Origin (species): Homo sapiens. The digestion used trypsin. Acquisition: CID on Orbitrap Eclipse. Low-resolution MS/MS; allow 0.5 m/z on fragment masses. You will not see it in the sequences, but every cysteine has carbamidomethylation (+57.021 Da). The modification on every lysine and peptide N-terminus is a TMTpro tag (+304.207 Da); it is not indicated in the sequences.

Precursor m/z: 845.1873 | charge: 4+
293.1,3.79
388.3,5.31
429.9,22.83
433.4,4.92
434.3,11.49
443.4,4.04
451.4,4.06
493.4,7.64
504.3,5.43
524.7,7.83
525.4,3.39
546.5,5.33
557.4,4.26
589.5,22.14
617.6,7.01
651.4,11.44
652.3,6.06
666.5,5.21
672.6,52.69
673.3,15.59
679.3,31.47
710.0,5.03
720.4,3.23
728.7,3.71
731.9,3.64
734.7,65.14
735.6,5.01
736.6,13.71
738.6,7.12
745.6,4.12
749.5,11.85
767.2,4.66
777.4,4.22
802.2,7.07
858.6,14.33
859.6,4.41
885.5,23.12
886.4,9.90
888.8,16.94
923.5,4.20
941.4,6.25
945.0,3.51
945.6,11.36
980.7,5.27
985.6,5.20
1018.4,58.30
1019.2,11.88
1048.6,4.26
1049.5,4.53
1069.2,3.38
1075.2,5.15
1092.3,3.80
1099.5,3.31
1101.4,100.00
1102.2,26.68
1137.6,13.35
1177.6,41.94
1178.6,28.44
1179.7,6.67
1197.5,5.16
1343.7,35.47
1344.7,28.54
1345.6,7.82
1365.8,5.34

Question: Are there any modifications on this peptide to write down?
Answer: Yes. On the peptide: oxidation on M5.

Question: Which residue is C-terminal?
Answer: Arginine, symbol R.

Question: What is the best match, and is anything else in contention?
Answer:
1. QAFSM(+15.99)YEPGSALKPFGGPPGDELTTR: very high, 99%

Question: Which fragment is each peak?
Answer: {"1101.4": "y19^2+", "734.7": "y19^3+", "1018.4": "b13^2+", "672.6": "y13^2+", "1177.6": "b7", "1343.7": "y13", "1344.7": "y13 isotope", "1178.6": "b7 isotope", "885.5": "b5", "589.5": "b7^2+", "888.8": "y14^2+", "651.4": "b3", "886.4": "b5 isotope", "493.4": "y9^2+", "652.3": "b3 isotope", "504.3": "b2", "980.7": "y16^2+", "985.6": "y9", "433.4": "b1", "1048.6": "b6", "1099.5": "y11", "720.4": "b4-H2O"}

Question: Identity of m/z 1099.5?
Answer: The m/z 1099.5 peak is y11, meaning the last 11 residues (GGPPGDELTTR), charge 1+.

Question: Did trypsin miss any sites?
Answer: It has none.